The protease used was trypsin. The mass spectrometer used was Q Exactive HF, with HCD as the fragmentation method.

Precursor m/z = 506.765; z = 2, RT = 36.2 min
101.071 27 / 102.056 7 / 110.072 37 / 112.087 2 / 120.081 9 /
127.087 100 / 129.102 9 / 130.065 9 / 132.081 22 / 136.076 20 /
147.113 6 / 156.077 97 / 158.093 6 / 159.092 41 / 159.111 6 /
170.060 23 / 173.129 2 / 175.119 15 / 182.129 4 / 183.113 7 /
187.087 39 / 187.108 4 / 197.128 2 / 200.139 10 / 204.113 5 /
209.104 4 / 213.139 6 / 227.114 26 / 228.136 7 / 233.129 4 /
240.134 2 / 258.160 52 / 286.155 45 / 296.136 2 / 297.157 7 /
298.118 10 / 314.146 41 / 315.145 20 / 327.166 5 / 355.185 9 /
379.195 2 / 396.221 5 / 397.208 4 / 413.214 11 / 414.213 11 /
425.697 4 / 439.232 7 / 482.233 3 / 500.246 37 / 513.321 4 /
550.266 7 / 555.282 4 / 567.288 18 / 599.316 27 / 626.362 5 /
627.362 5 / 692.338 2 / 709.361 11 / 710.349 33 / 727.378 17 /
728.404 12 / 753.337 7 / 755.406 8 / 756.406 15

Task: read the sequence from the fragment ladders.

For the precursor at m/z 506.765 in charge state 2+, the neutral mass is 1011.515 Da.

y series read C-terminus first; origin at water plus a proton (19.018):
y1 156.077: +137.059 = H
y2 227.114: +71.037 = A
y3 314.146: +87.032 = S
y4 413.214: +99.068 = V
y5 500.246: +87.032 = S
y6 599.316: +99.070 = V
y7 727.378: +128.062 = Q
Between the last y ion and the whole peptide (MH+): 285.14 = possibly E + R, or V + W

Here is the b series, read from the N-terminus and starting from a proton (1.007):
b2 286.155: +285.148 = possibly E + R, or V + W
b3 414.213: +128.058 = Q

Sequence with mass gaps: [285.148]QVSVSAH.

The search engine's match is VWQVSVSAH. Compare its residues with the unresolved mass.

285.148: VW, 285.148 by calculation
The whole peptide comes to 1011.514 Da, against 1011.515 measured.

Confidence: almost certain
Peak labels: 156.077: y1, 227.114: y2, 314.146: y3, 413.214: y4, 500.246: y5, 599.316: y6, 727.378: y7, 286.155: b2, 414.213: b3, 209.104: y2-H2O, 296.136: y3-H2O, 482.233: y5-H2O, 709.361: y7-H2O, 710.349: y7-NH3, 355.185: y7-H2O^2, 258.160: a2, 159.111: int. VS-CO, 187.108: int. VS, 200.139: int. QV-CO, 228.136: int. QV, 315.145: int. WQ, 101.071: imm(Q), 110.072: imm(H), 159.092: imm(W)